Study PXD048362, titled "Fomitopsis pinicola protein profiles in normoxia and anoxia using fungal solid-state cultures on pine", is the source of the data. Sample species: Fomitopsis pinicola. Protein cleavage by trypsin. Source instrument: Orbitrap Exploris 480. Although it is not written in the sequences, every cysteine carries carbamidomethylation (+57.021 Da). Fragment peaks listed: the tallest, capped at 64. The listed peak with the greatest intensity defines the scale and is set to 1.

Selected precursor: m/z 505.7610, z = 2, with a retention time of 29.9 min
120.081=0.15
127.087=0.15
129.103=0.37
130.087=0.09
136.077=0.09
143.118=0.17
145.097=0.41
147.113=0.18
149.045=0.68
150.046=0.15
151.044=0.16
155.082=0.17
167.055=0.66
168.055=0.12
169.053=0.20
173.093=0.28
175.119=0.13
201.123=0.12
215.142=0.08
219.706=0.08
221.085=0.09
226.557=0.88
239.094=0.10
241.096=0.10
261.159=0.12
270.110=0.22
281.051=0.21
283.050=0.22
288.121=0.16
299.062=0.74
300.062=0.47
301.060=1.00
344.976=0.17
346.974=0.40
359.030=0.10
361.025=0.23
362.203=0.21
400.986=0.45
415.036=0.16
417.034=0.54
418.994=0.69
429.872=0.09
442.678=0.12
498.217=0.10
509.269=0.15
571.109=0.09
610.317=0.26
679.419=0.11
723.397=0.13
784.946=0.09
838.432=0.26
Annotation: 147.11 is y1+ +K; 261.16 is y2+ +N; 362.20 is y3+ +T; 509.27 is y4+ +F; 610.32 is y5+ +T; 723.40 is y6+ +L; 838.43 is y7+ +D; 173.09 is b2+ +AT; 288.12 is b3+ +D; 129.10 is y1-H2O+; 130.09 is y1-NH3+; 155.08 is b2-H2O+; 270.11 is b3-H2O+; 145.10 is a2+; 120.08 is immonium F
Best match: ATDLTFTNK
Estimated confidence: 0.99
Modified residues: none; Calculated monoisotopic mass: 1009.5080 Da; Cleavages seen: 7 of 8; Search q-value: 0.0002; Precursor neutral mass: 1009.507 Da